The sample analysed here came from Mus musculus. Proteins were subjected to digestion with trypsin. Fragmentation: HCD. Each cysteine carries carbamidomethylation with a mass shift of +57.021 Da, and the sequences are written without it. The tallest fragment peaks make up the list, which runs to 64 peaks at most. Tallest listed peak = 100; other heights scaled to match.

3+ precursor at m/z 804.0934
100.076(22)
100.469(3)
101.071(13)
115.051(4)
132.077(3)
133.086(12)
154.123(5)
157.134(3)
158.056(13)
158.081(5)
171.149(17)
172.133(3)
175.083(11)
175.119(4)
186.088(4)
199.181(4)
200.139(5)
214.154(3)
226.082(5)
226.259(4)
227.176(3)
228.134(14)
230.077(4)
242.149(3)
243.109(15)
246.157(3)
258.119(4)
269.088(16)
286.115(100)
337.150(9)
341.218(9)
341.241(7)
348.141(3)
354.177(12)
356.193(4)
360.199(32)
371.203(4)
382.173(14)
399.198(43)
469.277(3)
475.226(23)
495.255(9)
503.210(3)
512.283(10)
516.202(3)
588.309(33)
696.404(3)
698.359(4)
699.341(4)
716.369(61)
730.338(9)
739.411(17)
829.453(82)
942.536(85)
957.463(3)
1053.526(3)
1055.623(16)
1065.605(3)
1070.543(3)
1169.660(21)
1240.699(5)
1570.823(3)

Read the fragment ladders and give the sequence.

The precursor at m/z 804.0934 with charge 3+ has a neutral mass of 2409.258 Da.

The y ions, taken from the C-terminus, build up from water plus a proton (19.018):
y1 175.119: +156.101 = R
y2 246.157: +71.038 = A
y3 360.199: +114.042 = N
y4 475.226: +115.027 = D
y5 588.309: +113.083 = L/I
y6 716.369: +128.060 = Q
y7 829.453: +113.084 = L/I
y8 942.536: +113.083 = L/I
y9 1055.623: +113.087 = L/I
y10 1169.660: +114.037 = N
y11 1240.699: +71.039 = A
y ion 1570.823: +330.124 = an unread stretch
End of the y ladder to MH+: 839.44 = an unread stretch

b series, read from the N-terminus, starting from a proton (1.007):
b1 158.056: +157.049 = N with the terminal +43.01
b2 286.115: +128.059 = Q
b3 399.198: +113.083 = L/I
b4 512.283: +113.085 = L/I
b6 739.411: +227.128 = possibly A + R, or L/I + N, or Q + V

From b 739.411, y 1570.823 and the neutral mass: 101.04 = T

These steps get as far as [Carbamyl]-NQLL{227.128}T{330.124}ANLLLQLDNAR, leaving the gaps open. Each L may be isoleucine.

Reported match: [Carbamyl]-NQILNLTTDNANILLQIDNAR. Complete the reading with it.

227.128 Da is NL, whose residues add up to 227.127.
330.124 Da is TDN, whose residues add up to 330.118.
Peptide mass: 2409.261 Da (calculated).

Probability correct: 85%
Marked peaks: 101.071 imm Q | 158.056 b1+ | 175.119 y1+ | 186.088 internal NA | 199.181 internal IL-CO | 200.139 internal LN-CO | 214.154 internal QI-CO | 227.176 internal IL | 228.134 internal LN | 230.077 internal DN | 242.149 internal QI | 246.157 y2+ | 258.119 a2+ | 269.088 b2-NH3+ | 286.115 b2+ | 341.218 internal ILN | 360.199 y3+ | 371.203 a3+ | 382.173 b3-NH3+ | 399.198 b3+ | 469.277 internal QILN | 475.226 y4+ | 495.255 b4-NH3+ | 512.283 b4+ | 588.309 y5+ | 698.359 y6-H2O+ | 699.341 y6-NH3+ | 716.369 y6+ | 739.411 b6+ | 829.453 y7+ | 942.536 y8+ | 1055.623 y9+ | 1169.660 y10+ | 1240.699 y11+ | 1570.823 y14+